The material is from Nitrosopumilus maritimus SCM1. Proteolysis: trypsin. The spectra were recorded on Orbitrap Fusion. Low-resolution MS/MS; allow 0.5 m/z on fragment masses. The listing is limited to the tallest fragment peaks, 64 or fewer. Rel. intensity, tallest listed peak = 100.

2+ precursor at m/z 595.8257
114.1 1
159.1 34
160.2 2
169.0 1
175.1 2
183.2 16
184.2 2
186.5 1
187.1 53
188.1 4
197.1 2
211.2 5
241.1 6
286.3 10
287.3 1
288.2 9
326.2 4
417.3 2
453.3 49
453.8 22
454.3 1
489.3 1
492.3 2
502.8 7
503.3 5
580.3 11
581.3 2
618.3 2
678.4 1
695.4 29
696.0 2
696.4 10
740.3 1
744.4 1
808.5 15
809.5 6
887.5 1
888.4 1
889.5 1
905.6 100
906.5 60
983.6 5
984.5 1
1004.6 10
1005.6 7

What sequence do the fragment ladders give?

With m/z 595.8257 and charge 2+, the precursor has a neutral mass of 1189.637 Da.

The y ions, taken from the C-terminus, build up from water plus a proton (19.018):
y1 175.1: +156.1 = R
y2 288.2: +113.1 = L/I
y3 417.3: +129.1 = E
y4 580.3: +163.0 = Y
y5 695.4: +115.1 = D
y6 808.5: +113.1 = L/I
y7 905.6: +97.1 = P
y8 1004.6: +99.0 = V
From the final y ion to the full peptide (MH+): 186.0 = a gap, perhaps W, or A + D, or E + G, or S + V

Beginning at a proton (1.007), read the b ions from the N-terminus:
b 187.1: +186.1 = a gap, perhaps W, or A + D, or E + G, or S + V
b 286.3: +99.2 = V

These steps get as far as [186.1]VPLDYELR, leaving the gaps open. Any L could be I.

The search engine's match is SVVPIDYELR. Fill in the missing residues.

- SV: calculated 186.100, observed 186.1
Total: 1189.634 Da calculated, 1189.637 Da from the precursor.

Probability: 99%
Identified fragments: 159.1 = a2+, 175.1 = y1+, 187.1 = b2+, 286.3 = b3+, 288.2 = y2+, 417.3 = y3+, 453.3 = y7++, 502.8 = y8++, 580.3 = y4+, 581.3 = y4+ isotope, 695.4 = y5+, 808.5 = y6+, 809.5 = y6+ isotope, 905.6 = y7+, 906.5 = y7+ isotope, 1004.6 = y8+, 1005.6 = y8+ isotope